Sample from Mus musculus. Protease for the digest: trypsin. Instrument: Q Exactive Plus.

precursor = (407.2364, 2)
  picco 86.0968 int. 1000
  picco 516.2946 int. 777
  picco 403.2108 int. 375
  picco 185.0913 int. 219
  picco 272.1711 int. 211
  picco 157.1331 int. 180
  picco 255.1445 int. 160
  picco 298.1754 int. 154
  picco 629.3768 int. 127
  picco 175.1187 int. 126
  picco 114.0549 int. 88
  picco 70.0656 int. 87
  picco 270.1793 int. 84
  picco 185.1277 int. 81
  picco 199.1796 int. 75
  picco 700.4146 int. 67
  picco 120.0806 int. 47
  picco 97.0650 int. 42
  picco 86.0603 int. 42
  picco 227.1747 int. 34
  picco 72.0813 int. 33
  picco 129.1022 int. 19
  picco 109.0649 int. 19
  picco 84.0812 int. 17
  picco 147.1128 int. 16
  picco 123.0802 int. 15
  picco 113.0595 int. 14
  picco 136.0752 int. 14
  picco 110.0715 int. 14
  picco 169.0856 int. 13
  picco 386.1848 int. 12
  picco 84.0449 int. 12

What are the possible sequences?
[+42.0106]-AALLMPR [0.99]

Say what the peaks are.
70.0656 (Imm-P) | 86.0603 (a1) | 86.0968 (Imm-L/I) | 114.0549 (b1) | 157.1331 (internal-AL-CO) | 175.1187 (y1) | 185.0913 (b2) | 185.1277 (internal-AL) | 199.1796 (internal-LL-CO) | 227.1747 (internal-LL) | 255.1445 (y2-NH3) | 270.1793 (a3) | 272.1711 (y2) | 298.1754 (b3) | 386.1848 (y3-NH3) | 403.2108 (y3) | 516.2946 (y4) | 629.3768 (y5) | 700.4146 (y6)

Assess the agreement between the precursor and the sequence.
Using the theoretical m/z of 407.2362, one obtains an error of +0.5 ppm.

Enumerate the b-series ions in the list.
b1, b2 and b3.

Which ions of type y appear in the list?
y1, y2, y3, y4, y5 and y6.

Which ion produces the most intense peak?
m/z 86.0968 is labelled Imm-L/I, which refers to the immonium ion of leucine or isoleucine.